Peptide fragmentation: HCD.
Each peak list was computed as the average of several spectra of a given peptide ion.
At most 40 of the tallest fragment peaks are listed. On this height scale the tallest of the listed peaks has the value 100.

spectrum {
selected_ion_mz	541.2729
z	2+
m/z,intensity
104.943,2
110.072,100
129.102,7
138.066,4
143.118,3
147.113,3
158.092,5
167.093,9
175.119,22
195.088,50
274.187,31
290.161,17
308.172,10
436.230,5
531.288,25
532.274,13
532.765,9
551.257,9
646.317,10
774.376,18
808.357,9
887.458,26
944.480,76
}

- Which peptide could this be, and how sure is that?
  HGLQDQEVR
Match confidence: 99%

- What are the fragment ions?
  110.07: immonium H, 158.09: y1-NH3, 167.09: a2, 175.12: y1, 195.09: b2, 274.19: y2, 290.16: b3-H2O, 308.17: b3, 436.23: b4, 531.29: y4, 532.77: parent-NH3++, 551.26: b5, 646.32: y5, 774.38: y6, 808.36: b7, 887.46: y7, 944.48: y8

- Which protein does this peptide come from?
  Lysine--tRNA ligase, heat inducible (lysU, P0A8N5), residues 158 to 166.

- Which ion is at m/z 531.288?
  Peak at m/z 531.288, assigned y4: the last 4 residues (QEVR), charge 1+.